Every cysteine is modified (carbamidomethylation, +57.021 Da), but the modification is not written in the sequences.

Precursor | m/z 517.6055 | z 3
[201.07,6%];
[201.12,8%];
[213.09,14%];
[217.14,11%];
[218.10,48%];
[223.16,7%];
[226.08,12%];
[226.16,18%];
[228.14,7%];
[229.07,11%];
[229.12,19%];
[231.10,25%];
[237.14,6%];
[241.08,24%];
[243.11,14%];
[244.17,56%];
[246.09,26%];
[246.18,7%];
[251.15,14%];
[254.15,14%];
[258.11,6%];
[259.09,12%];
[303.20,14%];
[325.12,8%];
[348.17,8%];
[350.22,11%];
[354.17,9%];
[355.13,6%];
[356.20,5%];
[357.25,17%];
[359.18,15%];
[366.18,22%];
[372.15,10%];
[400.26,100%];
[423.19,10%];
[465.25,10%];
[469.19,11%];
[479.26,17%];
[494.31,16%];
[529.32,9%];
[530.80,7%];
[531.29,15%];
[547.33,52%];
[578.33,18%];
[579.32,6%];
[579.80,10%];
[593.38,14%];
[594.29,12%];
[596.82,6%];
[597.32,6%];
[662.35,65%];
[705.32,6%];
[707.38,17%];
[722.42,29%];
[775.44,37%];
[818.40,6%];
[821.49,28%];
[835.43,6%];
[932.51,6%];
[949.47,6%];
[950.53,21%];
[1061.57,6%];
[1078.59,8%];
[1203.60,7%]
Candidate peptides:
1. NMINQEVEVHLPK	0.99
PTMs: none; Molecular formula: C67H111N19O21S; Calculated mass: 1549.7923 Da; Precursor mass error: +1.6 ppm; Share of listed intensity explained: 41%; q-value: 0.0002; Measured neutral mass: 1549.795 Da; Residues the ladder does not order: N1-M2, P12-K13
Explained peaks:
218.10 a2
226.16 y2-H2O
229.07 b2-NH3
244.17 y2
246.09 b2
348.17 int(EVH-H2O)
350.22 int(VHL)
356.20 int(INQ)
357.25 y3
359.18 b3
366.18 int(EVH)
372.15 int(NQE)
465.25 int(VEVH)
479.26 int(EVHL)
494.31 y4
530.80 y9-H2O++
531.29 y9-NH3++
593.38 y5
596.82 y10++
597.32 y10++ M+1
722.42 y6
821.49 y7
950.53 y8
1061.57 y9-NH3
1078.59 y9

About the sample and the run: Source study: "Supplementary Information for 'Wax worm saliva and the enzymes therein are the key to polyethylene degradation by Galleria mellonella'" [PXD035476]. Biological source: Galleria mellonella. Saliva diluted in Tris-Cl/NaCl/DTT/glycerol buffer; tryptic peptides separated on Easy-nLC 1000 with PepMap C18 (15 cm), 60 min gradient; Q Exactive HF, data-dependent top-15 HCD, positive mode; Sequest/Proteome Discoverer search. Conditions of this sample: material: saliva; time: larva; medium: beeswax. The protease used was trypsin. The data come from Q Exactive HF.